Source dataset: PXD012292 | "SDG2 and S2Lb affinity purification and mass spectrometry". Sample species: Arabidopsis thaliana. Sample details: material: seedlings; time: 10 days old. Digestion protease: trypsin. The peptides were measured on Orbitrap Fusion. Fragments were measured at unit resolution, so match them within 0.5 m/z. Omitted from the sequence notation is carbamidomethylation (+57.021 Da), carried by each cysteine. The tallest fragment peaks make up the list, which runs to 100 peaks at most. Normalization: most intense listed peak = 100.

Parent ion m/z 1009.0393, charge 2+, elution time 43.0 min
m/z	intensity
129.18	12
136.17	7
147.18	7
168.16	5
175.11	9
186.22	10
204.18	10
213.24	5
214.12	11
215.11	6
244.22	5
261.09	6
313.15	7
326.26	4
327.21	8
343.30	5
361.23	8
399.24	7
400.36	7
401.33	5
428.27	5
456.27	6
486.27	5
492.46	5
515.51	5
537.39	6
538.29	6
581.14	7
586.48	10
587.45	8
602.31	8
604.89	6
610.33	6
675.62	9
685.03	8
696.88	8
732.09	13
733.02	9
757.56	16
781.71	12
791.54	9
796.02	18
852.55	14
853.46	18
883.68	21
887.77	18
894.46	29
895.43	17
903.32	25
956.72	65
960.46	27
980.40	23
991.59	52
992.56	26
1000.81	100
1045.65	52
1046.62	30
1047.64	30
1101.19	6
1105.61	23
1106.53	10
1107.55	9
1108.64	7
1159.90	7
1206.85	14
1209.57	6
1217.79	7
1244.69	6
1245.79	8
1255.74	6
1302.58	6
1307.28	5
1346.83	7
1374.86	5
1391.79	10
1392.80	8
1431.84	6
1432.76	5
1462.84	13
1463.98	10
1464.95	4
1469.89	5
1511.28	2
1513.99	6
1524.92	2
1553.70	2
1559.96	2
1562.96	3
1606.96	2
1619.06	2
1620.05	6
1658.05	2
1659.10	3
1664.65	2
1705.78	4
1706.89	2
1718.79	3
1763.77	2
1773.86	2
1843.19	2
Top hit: VNNAGVANALIQHEWRPK
P(correct): 0.99
Mods: none; Bond coverage: 12 of 17; Neutral mass: 2016.064 Da
Annotated peaks:
y1-H2O: 129.18
y1: 147.18
a2: 186.22
b2: 214.12
y2: 244.22
b4: 399.24
a5: 428.27
b5: 456.27
b6-H2O: 537.39
b6-NH3: 538.29
y4: 586.48
y12^2: 732.09
y13^2: 781.71
y6: 852.55
b16^2: 887.77
y7: 980.40
y9: 1206.85
b13: 1302.58
y11-NH3: 1374.86
y11: 1391.79
y11 M+1: 1392.80
b14: 1431.84
b14 M+1: 1432.76
y12: 1462.84
y12 M+1: 1463.98
y14: 1619.06
b16: 1773.86